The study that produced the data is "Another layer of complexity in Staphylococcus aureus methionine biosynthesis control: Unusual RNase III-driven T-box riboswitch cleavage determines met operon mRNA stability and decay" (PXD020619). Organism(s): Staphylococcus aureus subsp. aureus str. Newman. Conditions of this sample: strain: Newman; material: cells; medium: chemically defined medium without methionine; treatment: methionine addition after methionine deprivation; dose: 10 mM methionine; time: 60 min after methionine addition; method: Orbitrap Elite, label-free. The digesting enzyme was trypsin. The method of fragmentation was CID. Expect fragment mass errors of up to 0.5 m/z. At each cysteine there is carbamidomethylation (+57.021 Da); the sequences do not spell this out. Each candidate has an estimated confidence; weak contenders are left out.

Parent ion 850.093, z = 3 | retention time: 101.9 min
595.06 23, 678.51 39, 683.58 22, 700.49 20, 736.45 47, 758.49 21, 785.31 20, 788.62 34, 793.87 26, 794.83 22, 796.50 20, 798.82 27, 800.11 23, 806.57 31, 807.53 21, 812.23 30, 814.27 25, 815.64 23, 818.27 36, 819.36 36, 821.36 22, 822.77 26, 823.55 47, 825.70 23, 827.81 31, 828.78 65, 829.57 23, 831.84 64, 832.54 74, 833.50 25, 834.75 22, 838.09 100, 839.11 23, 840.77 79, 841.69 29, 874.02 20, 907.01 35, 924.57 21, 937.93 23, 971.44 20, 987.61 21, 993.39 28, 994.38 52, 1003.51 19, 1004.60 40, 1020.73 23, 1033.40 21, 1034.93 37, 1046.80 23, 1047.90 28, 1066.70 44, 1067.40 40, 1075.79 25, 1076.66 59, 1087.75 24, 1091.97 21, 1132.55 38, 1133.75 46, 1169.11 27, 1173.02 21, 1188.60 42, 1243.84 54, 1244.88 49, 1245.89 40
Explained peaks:
736.45	y6
1188.60	y10
595.06	y10^2
1076.66	y19^2
1133.75	y20^2 +N
1169.11	y21^2 +A
793.87	b15^2
907.01	b17^2 +LL
1034.93	b19^2 +QQ
1173.02	b21^2 +FE
971.44	b9-17 or b18^2
Likeliest peptide: NPANPEVHELTTGPELLQQFEGK
Confidence: firm
Modifications: none | Formula: C112H174N30O38 | Calculated mass: 2547.2605 Da | Explained intensity: 18% | Cleavages seen: 8 of 22 | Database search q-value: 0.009 | Neutral mass: 2547.257 Da | Specificity: one end was not made by the enzyme